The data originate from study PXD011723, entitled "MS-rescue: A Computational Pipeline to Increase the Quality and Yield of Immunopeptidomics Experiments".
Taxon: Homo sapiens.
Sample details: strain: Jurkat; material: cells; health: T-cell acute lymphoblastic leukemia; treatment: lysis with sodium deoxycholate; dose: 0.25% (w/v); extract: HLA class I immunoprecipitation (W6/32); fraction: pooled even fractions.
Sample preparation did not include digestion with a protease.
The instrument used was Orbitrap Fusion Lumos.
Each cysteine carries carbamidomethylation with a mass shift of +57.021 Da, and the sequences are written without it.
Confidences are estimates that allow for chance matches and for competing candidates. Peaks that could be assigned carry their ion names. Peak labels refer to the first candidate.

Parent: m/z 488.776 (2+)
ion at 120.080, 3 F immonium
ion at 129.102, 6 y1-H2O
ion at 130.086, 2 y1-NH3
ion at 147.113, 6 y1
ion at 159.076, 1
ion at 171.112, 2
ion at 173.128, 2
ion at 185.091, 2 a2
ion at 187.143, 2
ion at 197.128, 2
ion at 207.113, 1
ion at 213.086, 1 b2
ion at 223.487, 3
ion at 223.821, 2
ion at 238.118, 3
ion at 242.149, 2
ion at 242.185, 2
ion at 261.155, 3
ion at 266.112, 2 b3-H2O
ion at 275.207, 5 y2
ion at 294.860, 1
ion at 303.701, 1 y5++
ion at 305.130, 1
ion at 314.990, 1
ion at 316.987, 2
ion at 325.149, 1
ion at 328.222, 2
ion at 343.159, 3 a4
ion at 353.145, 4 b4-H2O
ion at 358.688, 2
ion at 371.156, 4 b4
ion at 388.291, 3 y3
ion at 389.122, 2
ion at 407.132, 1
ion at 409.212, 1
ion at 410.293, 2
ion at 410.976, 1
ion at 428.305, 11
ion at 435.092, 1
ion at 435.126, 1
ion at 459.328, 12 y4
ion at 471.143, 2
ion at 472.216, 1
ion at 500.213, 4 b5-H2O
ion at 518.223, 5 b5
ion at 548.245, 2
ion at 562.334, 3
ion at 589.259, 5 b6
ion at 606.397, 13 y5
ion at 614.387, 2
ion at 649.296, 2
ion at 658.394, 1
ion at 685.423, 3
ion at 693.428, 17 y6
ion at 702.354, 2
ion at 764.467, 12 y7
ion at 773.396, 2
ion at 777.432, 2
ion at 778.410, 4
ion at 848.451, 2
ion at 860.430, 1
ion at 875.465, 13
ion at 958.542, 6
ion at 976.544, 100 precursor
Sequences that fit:
#1 (pyro)-QTASFALKK, probability 0.99
Modified residues: cyclisation to pyroglutamate on the N-terminus
Formula: C45H73N11O13
Monoisotopic mass: 975.5389 Da
Backbone bonds with an ion: 7 of 8
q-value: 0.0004
Protein: GTP-binding protein 1 (GTPBP1, O00178)
Location: 459-467
Measured neutral mass: 975.537 Da